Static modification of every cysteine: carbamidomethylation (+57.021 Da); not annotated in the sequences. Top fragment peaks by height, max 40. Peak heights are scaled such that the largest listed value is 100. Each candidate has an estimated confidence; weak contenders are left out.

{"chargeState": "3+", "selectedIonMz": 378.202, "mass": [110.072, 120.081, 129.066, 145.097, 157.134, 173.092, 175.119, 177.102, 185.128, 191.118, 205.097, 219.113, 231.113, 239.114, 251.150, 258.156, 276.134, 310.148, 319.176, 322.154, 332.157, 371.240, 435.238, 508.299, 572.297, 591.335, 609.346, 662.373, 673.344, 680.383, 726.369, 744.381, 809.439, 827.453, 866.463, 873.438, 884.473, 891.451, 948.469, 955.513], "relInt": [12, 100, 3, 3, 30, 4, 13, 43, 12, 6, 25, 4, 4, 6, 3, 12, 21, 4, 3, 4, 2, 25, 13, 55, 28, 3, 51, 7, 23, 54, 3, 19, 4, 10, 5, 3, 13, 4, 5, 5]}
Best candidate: IAGFATHLM(+15.99)R
Estimated probability: 99%
Modifications: oxidation on M9; Theoretical neutral mass: 1131.5859 Da; Cleavages seen: 8 of 9; Neutral mass: 1131.584 Da
Peak assignments:
120.081  immonium F
508.299  y4-CH4SO
680.383  y6-CH4SO
609.346  y5-CH4SO
177.102  internal GF-CO
157.134  a2
572.297  y4
205.097  internal GF
371.240  y3-CH4SO
673.344  y5
276.134  internal AGF
744.381  y6
175.119  y1
435.238  y3
884.473  y8-CH4SO
185.128  b2
258.156  y2-CH4SO
110.072  immonium H
827.453  y7-CH4SO
239.114  internal TH
191.118  internal FA-CO
955.513  y9-CH4SO
948.469  y8
173.092  internal AT
322.154  y2
219.113  internal FA
891.451  y7
310.148  internal ATH
251.150  internal HL
129.066  internal AG
726.369  y6-H2O
145.097  internal AT-CO
873.438  y7-H2O

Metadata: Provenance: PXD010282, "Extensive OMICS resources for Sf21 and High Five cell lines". Species in the dataset: Spodoptera frugiperda and Trichoplusia ni. Sample conditions: strain: Sf21; material: cells; extract: tryptic peptides, high pH reversed-phase prefractionated; method: MaxQuant Andromeda peak list, HCD FTMS. The digestion used trypsin. Where isotope peaks gave a fragment's charge, it was converted to its singly charged m/z.